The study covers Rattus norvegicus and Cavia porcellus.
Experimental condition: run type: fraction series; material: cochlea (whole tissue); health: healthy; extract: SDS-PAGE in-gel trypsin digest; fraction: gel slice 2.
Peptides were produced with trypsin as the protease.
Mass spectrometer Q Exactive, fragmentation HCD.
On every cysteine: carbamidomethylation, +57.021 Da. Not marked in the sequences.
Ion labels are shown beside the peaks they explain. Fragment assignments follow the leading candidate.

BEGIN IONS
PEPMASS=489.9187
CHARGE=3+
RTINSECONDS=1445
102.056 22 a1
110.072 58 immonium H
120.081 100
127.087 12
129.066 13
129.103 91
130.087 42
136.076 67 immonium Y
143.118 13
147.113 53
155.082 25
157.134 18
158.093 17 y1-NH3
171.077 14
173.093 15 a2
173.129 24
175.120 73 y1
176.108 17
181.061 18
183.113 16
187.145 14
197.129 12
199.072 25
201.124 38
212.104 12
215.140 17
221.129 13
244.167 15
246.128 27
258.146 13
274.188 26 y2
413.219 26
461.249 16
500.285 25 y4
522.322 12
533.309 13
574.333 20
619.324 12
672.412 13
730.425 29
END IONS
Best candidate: EAAYHPEVAPEVR [fairly confident]
Precursor error: +12.8 ppm
Share of listed intensity explained: 28%
Backbone bonds with an ion: 3 of 12
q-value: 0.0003
From protein: Talin 1 (TLN1, H0UTV0)
Residues: 2226-2238
Observed mass: 1466.734 Da
Order not fixed by the main ion series: E1-A9, P10-E11